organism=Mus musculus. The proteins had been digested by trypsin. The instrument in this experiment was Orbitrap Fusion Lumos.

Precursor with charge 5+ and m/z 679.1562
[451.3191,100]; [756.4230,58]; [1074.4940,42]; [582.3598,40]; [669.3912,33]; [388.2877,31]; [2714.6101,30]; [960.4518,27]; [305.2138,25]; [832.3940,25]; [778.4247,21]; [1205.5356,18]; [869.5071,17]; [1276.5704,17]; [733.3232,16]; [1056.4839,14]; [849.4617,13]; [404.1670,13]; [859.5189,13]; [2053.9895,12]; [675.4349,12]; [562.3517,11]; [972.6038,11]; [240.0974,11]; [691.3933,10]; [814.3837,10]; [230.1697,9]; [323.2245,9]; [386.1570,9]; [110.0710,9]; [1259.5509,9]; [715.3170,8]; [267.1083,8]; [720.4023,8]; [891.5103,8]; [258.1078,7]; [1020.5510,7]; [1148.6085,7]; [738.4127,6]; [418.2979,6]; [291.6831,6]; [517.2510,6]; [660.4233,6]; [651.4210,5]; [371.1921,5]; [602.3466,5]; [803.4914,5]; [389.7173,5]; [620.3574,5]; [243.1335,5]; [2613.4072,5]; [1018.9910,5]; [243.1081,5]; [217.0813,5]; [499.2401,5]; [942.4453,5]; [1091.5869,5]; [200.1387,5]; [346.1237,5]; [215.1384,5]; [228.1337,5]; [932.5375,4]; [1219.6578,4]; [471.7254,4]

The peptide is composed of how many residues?
It has 24 residues.

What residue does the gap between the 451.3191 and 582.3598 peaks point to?
Observed difference: 131.0407. Matching residue: methionine (M). Residue mass: 131.0405.

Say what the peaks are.
imm H	110.0710
internal VQ-CO	200.1387
internal LE-CO	215.1384
internal SE	217.0813
internal VQ	228.1337
internal EQ-H2O	240.0974
internal QN	243.1081
internal LE	243.1335
internal EQ	258.1078
b2	267.1083
y2++	291.6831
intact tag	305.2138
internal SEE	346.1237
internal LEQ	371.1921
b3-H2O	386.1570
b3	404.1670
y1	451.3191
b8-H2O++	471.7254
b4-H2O	499.2401
b4	517.2510
internal EK(tmtpro)	562.3517
y2	582.3598
y3	669.3912
internal EK(tmtpro)L	675.4349
internal EEK(tmtpro)	691.3933
b6-H2O	715.3170
b6	733.3232
y4-H2O	738.4127
y4	756.4230
internal SEEK(tmtpro)	778.4247
internal K(tmtpro)LEQ	803.4914
b7-H2O	814.3837
b7	832.3940
y5	869.5071
b8-H2O	942.4453
b8	960.4518
b15-NH3++	1018.9910
b9-H2O	1056.4839
b9	1074.4940
b10	1205.5356
b11-NH3	1259.5509
b11	1276.5704
b15	2053.9895

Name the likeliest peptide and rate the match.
{"EHHLSEVQNMASEEK(tmtpro)LEQVLSSMK(tmtpro)": "99%"}

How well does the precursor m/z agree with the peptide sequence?
Computed m/z 679.1555, giving +1.1 ppm error.